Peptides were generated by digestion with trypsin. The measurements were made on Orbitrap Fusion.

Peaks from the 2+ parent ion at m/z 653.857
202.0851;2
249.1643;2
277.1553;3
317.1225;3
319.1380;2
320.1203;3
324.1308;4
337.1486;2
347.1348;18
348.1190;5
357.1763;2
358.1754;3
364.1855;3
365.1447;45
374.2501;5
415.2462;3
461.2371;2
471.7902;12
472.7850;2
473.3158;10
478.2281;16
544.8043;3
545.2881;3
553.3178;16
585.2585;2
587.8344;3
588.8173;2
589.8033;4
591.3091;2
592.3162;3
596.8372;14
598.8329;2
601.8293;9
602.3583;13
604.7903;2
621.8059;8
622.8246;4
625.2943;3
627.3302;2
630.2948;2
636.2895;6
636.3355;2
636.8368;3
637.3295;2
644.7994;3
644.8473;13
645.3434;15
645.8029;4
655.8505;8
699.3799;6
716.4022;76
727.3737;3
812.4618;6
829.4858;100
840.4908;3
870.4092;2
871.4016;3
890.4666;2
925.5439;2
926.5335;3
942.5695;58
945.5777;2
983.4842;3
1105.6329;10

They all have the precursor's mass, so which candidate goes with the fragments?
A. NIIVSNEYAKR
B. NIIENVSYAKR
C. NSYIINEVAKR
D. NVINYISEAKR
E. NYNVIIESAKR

Candidate C: NSYIINEVAKR. The matched b and y ions number 2 for A, 2 for B, 14 for C, 2 for D and 2 for E.

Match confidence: 0.99
Interpreted peaks: 374.2501 is y3+, 473.3158 is y4+, 602.3583 is y5+, 716.4022 is y6+, 829.4858 is y7+, 415.2462 is y7++, 942.5695 is y8+, 471.7902 is y8++, 1105.6329 is y9+, 553.3178 is y9++, 596.8372 is y10++, 365.1447 is b3+, 478.2281 is b4+, 591.3091 is b5+, 699.3799 is y6-NH3+, 812.4618 is y7-NH3+, 925.5439 is y8-NH3+, 544.8043 is y9-NH3++, 587.8344 is y10-H2O++, 347.1348 is b3-H2O+, 348.1190 is b3-NH3+, 337.1486 is a3+, 644.8473 is precursor-H2O++, 645.3434 is precursor-NH3++, 277.1553 is internal YI, 357.1763 is internal INE, 364.1855 is internal SYI